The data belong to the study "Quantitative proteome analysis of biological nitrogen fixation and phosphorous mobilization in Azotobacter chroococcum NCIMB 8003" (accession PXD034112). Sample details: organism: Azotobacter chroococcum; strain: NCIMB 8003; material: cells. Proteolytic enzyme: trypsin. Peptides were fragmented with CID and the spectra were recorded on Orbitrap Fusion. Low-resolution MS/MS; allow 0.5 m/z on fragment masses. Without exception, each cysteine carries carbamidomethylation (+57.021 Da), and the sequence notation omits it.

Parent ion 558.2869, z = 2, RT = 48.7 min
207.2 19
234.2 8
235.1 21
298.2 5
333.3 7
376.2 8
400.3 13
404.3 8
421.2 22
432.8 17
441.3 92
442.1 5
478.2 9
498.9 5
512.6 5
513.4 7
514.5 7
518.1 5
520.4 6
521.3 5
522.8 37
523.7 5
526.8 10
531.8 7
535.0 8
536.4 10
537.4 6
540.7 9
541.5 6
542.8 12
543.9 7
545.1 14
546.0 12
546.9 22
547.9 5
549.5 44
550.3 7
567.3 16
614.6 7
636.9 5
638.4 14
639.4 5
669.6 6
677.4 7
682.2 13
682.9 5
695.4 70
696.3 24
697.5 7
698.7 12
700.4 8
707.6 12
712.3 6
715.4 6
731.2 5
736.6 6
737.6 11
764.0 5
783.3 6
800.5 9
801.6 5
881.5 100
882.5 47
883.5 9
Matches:
  AYWGAYAVSK: secure
Modifications: none
Chemical formula: C54H74N12O14
Mass error: +13.0 ppm
Share of listed intensity explained: 56%
Cleavages seen: 8 of 9
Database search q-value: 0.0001
Observed mass: 1114.559 Da
Stretches of unproven order: S9-K10
Marked peaks: 881.5 = y8; 441.3 = y8^2; 695.4 = y7; 549.5 = precursor-18^2; 522.8 = y9^2; 696.3 = y7 13C; 421.2 = b3; 235.1 = b2; 207.2 = a2; 567.3 = y5; 638.4 = y6; 478.2 = b4; 234.2 = y2; 404.3 = y4; 333.3 = y3; 677.4 = y7-18; 783.3 = b7; 712.3 = b6; 639.4 = y6 13C